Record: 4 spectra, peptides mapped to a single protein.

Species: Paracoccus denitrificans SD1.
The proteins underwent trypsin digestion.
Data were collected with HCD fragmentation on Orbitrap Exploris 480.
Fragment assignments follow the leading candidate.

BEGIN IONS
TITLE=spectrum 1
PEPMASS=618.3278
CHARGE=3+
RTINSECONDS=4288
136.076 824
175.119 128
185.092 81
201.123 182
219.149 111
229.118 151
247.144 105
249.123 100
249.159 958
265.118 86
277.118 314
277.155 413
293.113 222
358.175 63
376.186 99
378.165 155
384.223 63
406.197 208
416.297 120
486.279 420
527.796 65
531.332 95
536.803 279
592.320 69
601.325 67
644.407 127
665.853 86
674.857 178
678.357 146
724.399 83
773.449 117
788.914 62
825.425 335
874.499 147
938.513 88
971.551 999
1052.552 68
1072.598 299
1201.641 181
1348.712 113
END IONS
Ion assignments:
175.119 → y1
416.297 → y3
644.407 → y5
773.449 → y6
874.499 → y7
971.551 → y8
486.279 → y8++
1072.598 → y9
536.803 → y9++
1201.641 → y10
601.325 → y10++
1348.712 → y11
674.857 → y11++
724.399 → y12++
788.914 → y13++
277.155 → b2
406.197 → b3
527.796 → y9-H2O++
592.320 → y10-H2O++
665.853 → y11-H2O++
249.159 → a2
201.123 → internal-EV-CO
219.149 → internal-VF-CO
229.118 → internal-EV
247.144 → internal-VF
249.123 → internal-FE-CO
265.118 → internal-YE-CO
277.118 → internal-FE
293.113 → internal-YE
358.175 → internal-EVF-H2O
376.186 → internal-EVF
378.165 → internal-FET
136.076 → imm. Y
Best match: LYEVFETPTELDLKR (near certain)
Probable second peptide in the scan: SPNIFFADVAR, charge 2, m/z 618.82; its peaks: b2 185.092, y6 678.357, y7 825.425, y8 938.513, y9 1052.552

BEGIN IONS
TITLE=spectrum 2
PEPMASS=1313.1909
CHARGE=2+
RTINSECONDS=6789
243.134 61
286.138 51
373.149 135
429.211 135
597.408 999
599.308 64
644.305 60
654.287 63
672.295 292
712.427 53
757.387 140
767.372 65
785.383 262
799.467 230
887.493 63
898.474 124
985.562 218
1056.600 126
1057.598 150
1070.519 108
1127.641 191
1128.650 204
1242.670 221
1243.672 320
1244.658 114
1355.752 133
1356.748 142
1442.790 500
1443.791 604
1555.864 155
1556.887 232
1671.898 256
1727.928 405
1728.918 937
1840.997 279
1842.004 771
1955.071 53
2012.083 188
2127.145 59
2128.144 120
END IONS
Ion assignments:
597.408 → y5
712.427 → y6
799.467 → y7
985.562 → y9
1056.600 → y10
1127.641 → y11
1242.670 → y12
1355.752 → y13
1442.790 → y14
1555.864 → y15
1727.928 → y17
1840.997 → y18
243.134 → b2
429.211 → b3
672.295 → b6
785.383 → b7
898.474 → b8
1070.519 → b10
654.287 → b6-H2O
767.372 → b7-H2O
644.305 → a6
757.387 → a7
286.138 → internal-DGI
373.149 → internal-WAD
1057.598 → y10 M+1
1128.650 → y11 M+1
1243.672 → y12 M+1
1356.748 → y13 M+1
1443.791 → y14 M+1
Best match: IEWADGILGDISIDAASVSDPVLIR (near certain)

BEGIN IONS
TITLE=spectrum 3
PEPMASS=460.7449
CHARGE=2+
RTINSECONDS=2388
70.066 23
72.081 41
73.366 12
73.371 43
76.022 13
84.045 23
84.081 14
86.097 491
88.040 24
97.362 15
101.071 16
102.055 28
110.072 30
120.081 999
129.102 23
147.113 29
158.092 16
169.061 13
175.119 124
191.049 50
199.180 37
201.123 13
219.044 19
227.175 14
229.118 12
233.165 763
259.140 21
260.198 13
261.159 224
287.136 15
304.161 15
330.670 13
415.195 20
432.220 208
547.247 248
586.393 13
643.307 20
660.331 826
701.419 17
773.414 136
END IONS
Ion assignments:
175.119 → y1
304.161 → y2
432.220 → y3
547.247 → y4
660.331 → y5
330.670 → y5++
773.414 → y6
261.159 → b2
158.092 → y1-NH3
287.136 → y2-NH3
415.195 → y3-NH3
643.307 → y5-NH3
233.165 → a2
199.180 → internal-LL-CO
201.123 → internal-LD-CO
227.175 → internal-LL
229.118 → internal-LD
84.045 → imm. E-H2O
86.097 → imm. L/I
88.040 → imm. D
101.071 → imm. Q
102.055 → imm. E
120.081 → imm. F
Best match: FLLDQER (near certain)

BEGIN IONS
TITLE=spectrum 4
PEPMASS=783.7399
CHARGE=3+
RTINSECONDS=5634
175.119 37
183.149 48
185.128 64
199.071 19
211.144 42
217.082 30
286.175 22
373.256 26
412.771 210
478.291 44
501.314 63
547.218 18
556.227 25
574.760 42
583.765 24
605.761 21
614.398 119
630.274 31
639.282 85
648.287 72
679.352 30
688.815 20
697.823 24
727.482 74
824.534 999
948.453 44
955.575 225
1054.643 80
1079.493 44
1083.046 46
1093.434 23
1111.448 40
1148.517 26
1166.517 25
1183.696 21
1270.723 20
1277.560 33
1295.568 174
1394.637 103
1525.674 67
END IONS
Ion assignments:
175.119 → y1
373.256 → y3
501.314 → y4
614.398 → y5
727.482 → y6
824.534 → y7
412.771 → y7++
955.575 → y8
478.291 → y8++
1054.643 → y9
1183.696 → y10
1270.723 → y11
1083.046 → y20++
185.128 → b2
286.175 → b3
679.352 → b7
948.453 → b10
1079.493 → b11
1166.517 → b12
583.765 → b12++
1295.568 → b13
648.287 → b13++
1394.637 → b14
697.823 → b14++
1525.674 → b15
1148.517 → b12-H2O
574.760 → b12-H2O++
1277.560 → b13-H2O
639.282 → b13-H2O++
688.815 → b14-H2O++
183.149 → internal-PL-CO
199.071 → internal-SE-H2O
211.144 → internal-PL
217.082 → internal-SE
Best match: ALTGQAHGPDMSEVMPLLQVVR (near certain)

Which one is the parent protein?
Glutamate--tRNA ligase 1 (gltX1, A1B0F1).

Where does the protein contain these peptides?
LYEVFETPTELDLKR (93-107), FLLDQER (145-151), IEWADGILGDISIDAASVSDPVLIR (152-176), ALTGQAHGPDMSEVMPLLQVVR (417-438).

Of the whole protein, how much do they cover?
69 of 441 residues; coverage 16%.